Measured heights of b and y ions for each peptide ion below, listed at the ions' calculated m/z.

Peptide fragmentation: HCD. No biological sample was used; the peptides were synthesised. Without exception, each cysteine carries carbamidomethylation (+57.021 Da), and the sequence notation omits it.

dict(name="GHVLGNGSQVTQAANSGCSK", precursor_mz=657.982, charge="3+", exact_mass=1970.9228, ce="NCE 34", MZ=[147.113, 195.088, 234.145, 294.156, 394.175, 407.240, 451.197, 538.229, 578.305, 635.326, 652.272, 722.358, 723.309, 794.346, 850.417, 922.405, 949.485, 1023.452, 1122.521], h=[25, 60, 31, 53, 16, 14, 26, 23, 17, 26, 52, 23, 88, 100, 75, 40, 23, 96, 15], label=["y1", "b2", "y2", "b3", "y3", "b4", "y4", "y5", "b6", "b7", "y6", "b8", "y7", "y8", "b9", "y9", "b10", "y10", "y11"])

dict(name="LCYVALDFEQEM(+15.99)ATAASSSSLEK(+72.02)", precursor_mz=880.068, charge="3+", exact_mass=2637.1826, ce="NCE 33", MZ=[110.071, 562.278, 809.389, 880.426, 982.470, 1052.511, 1270.583, 1399.626], h=[11, 21, 45, 100, 11, 38, 28, 13], label=["y1(2+)", "y11(2+)", "y7", "y8", "b8", "y10", "y12", "y13"])

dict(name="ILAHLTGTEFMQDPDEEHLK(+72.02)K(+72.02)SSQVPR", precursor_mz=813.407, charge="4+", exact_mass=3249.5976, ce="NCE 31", MZ=[175.119, 186.124, 227.175, 272.172, 298.213, 337.185, 396.231, 404.240, 435.271, 437.243, 468.761, 499.299, 542.295, 548.355, 566.288, 586.331, 598.639, 607.816, 649.403, 662.373, 673.363, 706.425, 726.894, 791.415, 807.472, 815.385, 848.929, 873.479, 897.455, 936.515, 954.969, 964.441, 985.138, 1018.998, 1046.512, 1073.595, 1083.583, 1186.679, 1214.624, 1323.738, 1457.709, 1581.823], h=[16, 1, 17, 38, 1, 9, 1, 2, 8, 1, 4, 4, 7, 8, 2, 8, 8, 6, 7, 6, 26, 4, 4, 14, 5, 2, 9, 19, 100, 37, 20, 1, 2, 9, 3, 9, 37, 7, 12, 2, 1, 1], label=["y1", "y3(2+)", "b2", "y2", "b3", "y6(2+)", "y9(3+)", "b8(2+)", "b4", "y7(2+)", "b9(2+)", "y4", "b10(2+)", "b5", "y13(3+)", "y5", "y14(3+)", "b11(2+)", "b6", "y10(2+)", "y6", "b7", "y11(2+)", "y12(2+)", "b8", "y19(3+)", "y13(2+)", "y7", "y14(2+)", "b9", "y15(2+)", "b17(2+)", "y24(3+)", "y16(2+)", "y26(3+)", "y8", "b10", "y9", "b11", "y10", "b13", "y12"])

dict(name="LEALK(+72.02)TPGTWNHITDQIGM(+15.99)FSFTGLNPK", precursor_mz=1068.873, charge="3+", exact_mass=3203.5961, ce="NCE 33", MZ=[147.113, 243.134, 244.166, 314.171, 358.208, 413.239, 427.255, 471.293, 528.314, 627.371, 629.362, 728.419, 776.430, 863.462, 875.444, 1010.531, 1190.573, 1214.587, 1239.099, 1289.623, 1327.672, 1389.681, 1455.730, 1570.757, 1671.805, 1784.889], h=[9, 76, 48, 100, 32, 5, 14, 6, 25, 7, 22, 7, 13, 16, 3, 15, 7, 24, 34, 13, 7, 3, 4, 4, 11, 4], label=["y1", "b2", "y2", "b3", "y3", "b7(2+)", "b4", "y4", "y5", "b5", "y6", "b6", "y7", "y8", "b15(2+)", "y9", "y21(2+)", "y11", "y22(2+)", "y23(2+)", "y12", "y24(2+)", "y13", "y14", "y15", "y16"])

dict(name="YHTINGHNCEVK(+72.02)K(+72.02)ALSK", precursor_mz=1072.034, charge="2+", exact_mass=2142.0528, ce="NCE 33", MZ=[147.113, 234.145, 301.130, 347.229, 402.177, 418.266, 618.382, 629.304, 818.498, 823.385, 937.427, 1514.763], h=[13, 31, 100, 25, 46, 44, 25, 7, 15, 9, 11, 8], label=["y1", "y2", "b2", "y3", "b3", "y4", "y5", "b5", "y6", "b7", "b8", "y12"])

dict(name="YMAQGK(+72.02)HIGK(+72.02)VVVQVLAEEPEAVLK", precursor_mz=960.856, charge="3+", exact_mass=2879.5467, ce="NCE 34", MZ=[147.113, 260.197, 295.111, 359.265, 366.148, 393.224, 430.302, 494.207, 629.816, 656.398, 679.350, 728.884, 751.344, 778.419, 785.440, 842.448, 888.403, 891.982, 912.030, 914.483, 985.520, 1001.487, 1048.564, 1058.509, 1098.604, 1197.672, 1258.625, 1293.729, 1325.731, 1357.693, 1424.800, 1456.762, 1523.868, 1555.830, 1683.889], h=[18, 27, 34, 17, 8, 2, 23, 6, 85, 100, 74, 25, 7, 5, 34, 12, 19, 11, 3, 54, 100, 26, 3, 15, 98, 38, 42, 4, 24, 48, 14, 40, 4, 20, 5], label=["y1", "y2", "b2", "y3", "b3", "y7(2+)", "y4", "b4", "b10(2+)", "y6", "b11(2+)", "b12(2+)", "b6", "b13(2+)", "y7", "b14(2+)", "b7", "b15(2+)", "y16(2+)", "y8", "y9", "b8", "b18(2+)", "b9", "y10", "y11", "b10", "y23(2+)", "y12", "b11", "y13", "b12", "y14", "b13", "b14"])

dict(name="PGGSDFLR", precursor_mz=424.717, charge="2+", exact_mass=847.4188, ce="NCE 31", MZ=[155.081, 175.119, 212.103, 288.203, 299.135, 414.162, 435.271, 550.298, 561.230, 637.330, 674.314, 694.352, 751.373], h=[26, 12, 5, 2, 3, 5, 17, 4, 1, 5, 1, 27, 100], label=["b2", "y1", "b3", "y2", "b4", "b5", "y3", "y4", "b6", "y5", "b7", "y6", "y7"])

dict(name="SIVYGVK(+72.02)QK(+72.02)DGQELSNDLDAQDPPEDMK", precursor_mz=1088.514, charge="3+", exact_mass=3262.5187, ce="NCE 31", MZ=[147.113, 201.123, 278.153, 300.192, 393.180, 410.234, 416.181, 463.255, 474.263, 520.277, 522.223, 574.322, 629.785, 716.328, 744.320, 788.896, 819.461, 831.355, 844.378, 845.438, 947.520, 972.928, 1001.439, 1030.451, 1145.478, 1147.636, 1217.093, 1258.562, 1262.663, 1323.098, 1487.632, 1574.664, 1576.785, 1687.748, 1776.901, 1816.791], h=[8, 22, 7, 20, 9, 1, 1, 3, 1, 7, 1, 1, 1, 100, 1, 1, 4, 9, 3, 5, 2, 1, 1, 5, 11, 2, 3, 6, 1, 2, 1, 1, 3, 2, 1, 1], label=["y1", "b2", "y2", "b3", "y3", "b7(2+)", "y7(2+)", "b4", "b8(2+)", "b5", "y4", "b9(2+)", "y11(2+)", "y6", "y13(2+)", "b13(2+)", "b7", "y7", "y15(2+)", "b14(2+)", "b8", "y17(2+)", "y18(2+)", "y9", "y10", "b9", "b21(2+)", "y11", "b10", "y22(2+)", "y13", "y14", "b13", "y15", "b15", "y16"])

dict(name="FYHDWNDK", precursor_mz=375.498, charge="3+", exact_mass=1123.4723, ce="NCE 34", MZ=[147.113, 262.140, 375.156, 376.183, 407.678, 448.198, 489.209, 562.262, 563.225, 677.289, 814.348], h=[17, 10, 100, 3, 15, 2, 1, 6, 2, 10, 2], label=["y1", "y2", "b5(2+)", "y3", "y6(2+)", "b3", "y7(2+)", "y4", "b4", "y5", "y6"])

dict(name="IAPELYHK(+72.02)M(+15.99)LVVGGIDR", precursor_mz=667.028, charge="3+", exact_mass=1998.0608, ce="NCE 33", MZ=[175.119, 185.128, 259.140, 282.181, 290.146, 308.674, 358.208, 403.230, 411.224, 460.251, 517.273, 588.326, 616.341, 642.836, 656.856, 715.410, 738.387, 794.929, 798.926, 828.494, 859.451, 907.977, 943.496, 975.529, 1024.546, 1171.582, 1175.645, 1284.666, 1312.704, 1383.734, 1475.767, 1588.852], h=[24, 20, 1, 1, 3, 2, 1, 2, 2, 11, 79, 3, 100, 1, 18, 34, 11, 20, 1, 20, 15, 34, 6, 12, 1, 3, 12, 1, 7, 1, 2, 1], label=["y1", "b2", "y5(2+)", "b3", "y2", "y6(2+)", "y7(2+)", "y3", "b4", "y4", "y5", "y10(2+)", "y6", "b10(2+)", "y11(2+)", "y7", "y12(2+)", "y13(2+)", "b14(2+)", "y8", "y14(2+)", "y15(2+)", "y16(2+)", "y9", "b8", "b9", "y10", "b10", "y11", "b11", "y12", "y13"])

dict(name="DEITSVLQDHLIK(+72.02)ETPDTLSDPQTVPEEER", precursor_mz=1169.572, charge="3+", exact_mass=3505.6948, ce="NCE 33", MZ=[175.119, 245.077, 542.767, 659.299, 859.416, 1084.527, 1286.586], h=[28, 28, 14, 100, 21, 75, 15], label=["y1", "b2", "y9(2+)", "y5", "y7", "y9", "y11"])